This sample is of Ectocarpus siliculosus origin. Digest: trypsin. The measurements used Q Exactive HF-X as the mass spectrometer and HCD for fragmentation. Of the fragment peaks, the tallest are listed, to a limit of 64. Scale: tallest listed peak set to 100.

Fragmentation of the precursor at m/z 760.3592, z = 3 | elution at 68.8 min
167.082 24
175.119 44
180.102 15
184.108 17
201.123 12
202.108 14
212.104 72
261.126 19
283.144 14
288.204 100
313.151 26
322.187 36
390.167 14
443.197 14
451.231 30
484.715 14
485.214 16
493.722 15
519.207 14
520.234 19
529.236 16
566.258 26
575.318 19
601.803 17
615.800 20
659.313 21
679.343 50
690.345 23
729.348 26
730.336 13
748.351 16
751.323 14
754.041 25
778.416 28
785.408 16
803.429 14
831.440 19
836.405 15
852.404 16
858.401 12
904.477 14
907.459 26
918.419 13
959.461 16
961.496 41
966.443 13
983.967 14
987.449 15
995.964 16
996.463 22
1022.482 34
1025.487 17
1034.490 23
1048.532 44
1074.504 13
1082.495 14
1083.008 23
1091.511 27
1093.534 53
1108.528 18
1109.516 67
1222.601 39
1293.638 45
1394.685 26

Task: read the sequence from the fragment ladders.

From precursor m/z 760.3592 and charge 3+, the neutral mass comes to 2278.056 Da.

The y ladder begins at 19.018 (water plus a proton) and is read from the C-terminus:
y1 175.119: +156.101 = R
y2 322.187: +147.068 = F
y3 451.231: +129.044 = E
y4 566.258: +115.027 = perhaps D
y5 679.343: +113.085 = L/I
y6 778.416: +99.073 = V
y7 907.459: +129.043 = E
y8 1022.482: +115.023 = D
y9 1109.516: +87.034 = S
y10 1222.601: +113.085 = L/I
y11 1293.638: +71.037 = A
y12 1394.685: +101.047 = T
From the final y ion to the whole peptide (MH+): 884.38 = an unresolved gap

b ions: N-terminus first, starting mass one proton (1.007):
b2 212.104: +211.097 = possibly N + P
b3 313.151: +101.047 = T

Across the two ladders, b 313.151 to the complement of y 1394.685: 572.23 = an unresolved gap

Sequence with mass gaps: [211.097]T[572.23]TALSDEVL[115.027]EFR. I and L are not distinguished.

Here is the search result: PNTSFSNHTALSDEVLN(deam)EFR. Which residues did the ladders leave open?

The gap of 211.097 is PN, calculated 211.096.
The gap of 572.23 is SFSNH, calculated 572.234.
The gap of 115.027 is N(deam), calculated 115.027.
Peptide mass: 2278.050 Da (calculated).

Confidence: 0.99
Ions assigned: y1 = 175.119; a2 = 184.108; int(LS) = 201.123; b2 = 212.104; b3 = 313.151; y2 = 322.187; b8++ = 443.197; y3 = 451.231; b9-H2O++ = 484.715; b9-H2O++ isotope = 485.214; b9++ = 493.722; b10-H2O++ = 520.234; b10++ = 529.236; y4 = 566.258; y5 = 679.343; y6 = 778.416; y15-NH3++ = 858.401; y7 = 907.459; y17++ = 983.967; y8 = 1022.482; y18-H2O++ = 1025.487; y18++ = 1034.490; y19-H2O++ = 1082.495; y19++ = 1091.511; y9 = 1109.516; y10 = 1222.601; y11 = 1293.638; y12 = 1394.685